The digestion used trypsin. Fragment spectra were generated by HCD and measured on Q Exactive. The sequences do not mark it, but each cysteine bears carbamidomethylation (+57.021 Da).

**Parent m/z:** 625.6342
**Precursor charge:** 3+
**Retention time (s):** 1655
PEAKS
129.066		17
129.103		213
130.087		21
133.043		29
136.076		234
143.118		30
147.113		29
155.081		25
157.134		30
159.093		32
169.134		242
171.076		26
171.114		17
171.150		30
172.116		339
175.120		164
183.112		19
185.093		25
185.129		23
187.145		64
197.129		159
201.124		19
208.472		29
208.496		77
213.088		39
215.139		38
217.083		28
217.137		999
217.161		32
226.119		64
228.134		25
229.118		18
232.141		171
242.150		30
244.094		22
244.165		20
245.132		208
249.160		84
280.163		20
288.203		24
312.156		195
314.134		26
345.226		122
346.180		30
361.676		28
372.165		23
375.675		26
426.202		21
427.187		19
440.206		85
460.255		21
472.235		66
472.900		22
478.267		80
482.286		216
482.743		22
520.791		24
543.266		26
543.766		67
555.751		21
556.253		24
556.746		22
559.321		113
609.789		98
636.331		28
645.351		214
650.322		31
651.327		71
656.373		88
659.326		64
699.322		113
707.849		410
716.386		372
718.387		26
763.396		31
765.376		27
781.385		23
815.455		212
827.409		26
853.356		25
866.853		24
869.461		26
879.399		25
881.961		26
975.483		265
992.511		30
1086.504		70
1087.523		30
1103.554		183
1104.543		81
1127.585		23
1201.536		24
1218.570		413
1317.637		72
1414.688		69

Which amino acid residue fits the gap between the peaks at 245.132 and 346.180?
Gap 101.048: threonine (T), residue mass 101.048.

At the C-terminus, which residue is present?
It is arginine (R).

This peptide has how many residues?
16 residues.

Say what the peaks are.
217.137: a2, 1218.570: y10, 707.849: y12++, 716.386: y6, 975.483: y8, 169.134: int(PV-CO), 136.076: Imm-Y, 482.286: y4, 645.351: y5, 815.455: y7, 245.132: b2, 312.156: int(DPV), 1103.554: y9, 232.141: y2, 175.120: y1, 197.129: int(PV), 345.226: y3, 609.789: y10++, 1317.637: y11, 1086.504: y9-NH3, 1414.688: y12, 543.766: y9-NH3++, 187.145: int(LT-CO), 659.326: y11++, 213.088: int(DP), 215.139: int(LT), 650.322: y11-H2O++, 346.180: b3, 143.118: int(VA-CO), 133.043: Imm-C(cam), 217.083: int(TD), 314.134: int(TDP), 185.093: int(DP-CO), 1201.536: y10-NH3, 372.165: int(AYH), 244.094: int(DQ), 171.114: int(VA)

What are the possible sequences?
MLTDPVDQCVAYHLGR [99%]

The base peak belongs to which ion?
m/z 217.137 is assigned as a2, that is, the first 2 residues (ML), charge 1+, minus CO.

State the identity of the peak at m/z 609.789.
Assignment for m/z 609.789: y10++, i.e. the last 10 residues (DQCVAYHLGR), charge 2+.